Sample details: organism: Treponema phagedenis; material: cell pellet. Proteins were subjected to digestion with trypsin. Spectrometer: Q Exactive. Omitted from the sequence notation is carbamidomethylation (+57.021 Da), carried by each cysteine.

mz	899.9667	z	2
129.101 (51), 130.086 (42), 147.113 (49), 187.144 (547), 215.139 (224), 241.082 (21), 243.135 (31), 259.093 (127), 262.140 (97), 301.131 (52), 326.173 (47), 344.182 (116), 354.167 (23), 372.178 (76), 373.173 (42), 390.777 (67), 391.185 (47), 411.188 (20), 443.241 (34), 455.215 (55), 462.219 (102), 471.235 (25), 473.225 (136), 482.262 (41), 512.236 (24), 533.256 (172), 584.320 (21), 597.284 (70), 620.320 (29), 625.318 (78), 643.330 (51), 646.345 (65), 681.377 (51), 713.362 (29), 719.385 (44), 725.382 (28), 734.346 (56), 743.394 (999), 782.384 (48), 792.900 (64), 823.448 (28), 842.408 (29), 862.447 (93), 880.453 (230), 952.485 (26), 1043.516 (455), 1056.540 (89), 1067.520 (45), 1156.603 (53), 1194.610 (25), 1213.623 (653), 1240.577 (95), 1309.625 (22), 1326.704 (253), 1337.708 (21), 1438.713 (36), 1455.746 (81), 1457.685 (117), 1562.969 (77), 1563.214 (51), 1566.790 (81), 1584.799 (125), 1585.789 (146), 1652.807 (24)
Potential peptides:
  TIEELGIYHPIAAEDK (prob. 99%)
Calculated monoisotopic mass: 1797.9149 Da; Precursor error: +2.2 ppm; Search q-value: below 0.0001; Order taken from the database: T1-I2
Peak identities:
129.101 (51) y_1-H2O, 130.086 (42) y_1-NH3, 147.113 (49) y_1, 187.144 (547) a_2, 215.139 (224) b_2, 241.082 (21) int. EE-H2O, 243.135 (31) int. IE, 259.093 (127) int. EE, 262.140 (97) y_2, 301.131 (52) int. YH, 326.173 (47) b_3-H2O, 344.182 (116) b_3, 354.167 (23) int. IEE-H2O, 372.178 (76) int. IEE, 373.173 (42) y_3-H2O, 390.777 (67) none, 391.185 (47) y_3, 411.188 (20) none, 443.241 (34) none, 455.215 (55) b_4-H2O, 462.219 (102) y_4, 471.235 (25) int. GIYH, 473.225 (136) b_4, 482.262 (41) int. PIAAE, 512.236 (24) none, 533.256 (172) y_5, 584.320 (21) none, 597.284 (70) int. PIAAED, 620.320 (29) none, 625.318 (78) b_6-H2O, 643.330 (51) b_6, 646.345 (65) y_6, 681.377 (51) none, 713.362 (29) none, 719.385 (44) none, 725.382 (28) y_7-H2O, 734.346 (56) none, 743.394 (999) y_7, 782.384 (48) none, 792.900 (64) y_14++, 823.448 (28) none, 842.408 (29) none, 862.447 (93) y_8-H2O, 880.453 (230) y_8, 952.485 (26) none, 1043.516 (455) y_9, 1056.540 (89) b_9, 1067.520 (45) none, 1156.603 (53) y_10, 1194.610 (25) none, 1213.623 (653) y_11, 1240.577 (95) none, 1309.625 (22) none, 1326.704 (253) y_12, 1337.708 (21) b_12, 1438.713 (36) y_13-NH3, 1455.746 (81) y_13, 1457.685 (117) none, 1562.969 (77) none, 1563.214 (51) none, 1566.790 (81) y_14-H2O, 1584.799 (125) y_14, 1585.789 (146) none, 1652.807 (24) b_15